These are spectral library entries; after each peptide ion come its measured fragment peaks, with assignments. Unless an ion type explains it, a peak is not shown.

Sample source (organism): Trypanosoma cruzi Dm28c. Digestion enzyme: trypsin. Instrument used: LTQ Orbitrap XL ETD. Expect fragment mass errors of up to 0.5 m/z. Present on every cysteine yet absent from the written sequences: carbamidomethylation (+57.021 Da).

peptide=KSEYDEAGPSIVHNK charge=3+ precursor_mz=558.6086
397.64 71 y7^2+
398.33 46 y3
426.23 41 y8^2+
461.90 27 y9^2+
472.28 43 b13^3+
497.40 47 y4
526.54 27 y10^2+
610.46 22 y5
697.60 32 y6
752.33 23 b6
773.64 100 y14^2+
794.55 20 y7
851.53 20 y8
880.46 27 b8
P(correct): 0.99